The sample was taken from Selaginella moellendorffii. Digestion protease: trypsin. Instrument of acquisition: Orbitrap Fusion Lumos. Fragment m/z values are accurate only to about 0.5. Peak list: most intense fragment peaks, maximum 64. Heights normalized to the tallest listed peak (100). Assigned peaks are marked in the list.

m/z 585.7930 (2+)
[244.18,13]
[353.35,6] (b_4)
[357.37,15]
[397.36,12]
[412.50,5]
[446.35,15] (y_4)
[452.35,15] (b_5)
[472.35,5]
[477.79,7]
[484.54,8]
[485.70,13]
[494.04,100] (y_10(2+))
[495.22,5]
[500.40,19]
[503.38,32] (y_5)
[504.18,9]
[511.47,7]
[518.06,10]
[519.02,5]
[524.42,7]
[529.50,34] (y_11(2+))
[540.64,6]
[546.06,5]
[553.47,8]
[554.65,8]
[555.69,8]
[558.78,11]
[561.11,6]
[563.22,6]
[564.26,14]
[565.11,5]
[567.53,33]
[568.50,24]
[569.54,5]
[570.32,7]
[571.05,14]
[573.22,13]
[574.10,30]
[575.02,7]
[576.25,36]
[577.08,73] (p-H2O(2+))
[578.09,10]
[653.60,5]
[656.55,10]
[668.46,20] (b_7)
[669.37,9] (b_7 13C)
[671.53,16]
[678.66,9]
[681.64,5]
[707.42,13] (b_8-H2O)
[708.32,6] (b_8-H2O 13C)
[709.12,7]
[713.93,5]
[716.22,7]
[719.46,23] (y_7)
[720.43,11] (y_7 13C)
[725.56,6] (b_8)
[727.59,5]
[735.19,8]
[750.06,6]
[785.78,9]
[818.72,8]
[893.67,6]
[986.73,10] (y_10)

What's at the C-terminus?
Arginine, symbol R.

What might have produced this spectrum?
[Acetyl]-AAPAVESGPSSR, probability 99%